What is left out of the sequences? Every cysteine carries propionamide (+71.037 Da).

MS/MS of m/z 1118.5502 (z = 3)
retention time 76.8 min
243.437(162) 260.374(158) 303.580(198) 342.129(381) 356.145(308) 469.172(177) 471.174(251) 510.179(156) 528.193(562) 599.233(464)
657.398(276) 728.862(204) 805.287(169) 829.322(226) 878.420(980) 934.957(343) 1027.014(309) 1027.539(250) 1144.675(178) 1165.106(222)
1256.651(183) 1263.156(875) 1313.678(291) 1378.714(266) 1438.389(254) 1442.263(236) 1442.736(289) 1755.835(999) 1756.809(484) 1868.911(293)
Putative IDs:
- (+27.99)-SPEEGAETPVYLALLPSDAEGPHGEFISEKR 0.40
What each peak is: 342.13 -> b3 | 356.15 -> PEE internal | 471.17 -> b4 | 510.18 -> b5-H2O | 528.19 -> b5 | 599.23 -> b6 | 657.40 -> PVYLAL internal | 728.86 -> y13^2 | 829.32 -> b8 | 878.42 -> y16^2 | 934.96 -> y17^2 | 1027.01 -> y19^2 | 1165.11 -> y21^2 | 1256.65 -> y11 | 1263.16 -> y23^2 | 1313.68 -> y24^2 | 1755.84 -> y16 | 1868.91 -> y17

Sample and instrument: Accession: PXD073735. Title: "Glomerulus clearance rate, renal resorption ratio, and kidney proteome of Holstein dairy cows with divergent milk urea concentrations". Organism(s): Bos taurus. Sample conditions: strain: German Holstein; material: kidney cortex and medulla; medium: total mixed ration, 15% crude protein. Proteins were proteolysed with trypsin. These spectra were measured on Q Exactive HF.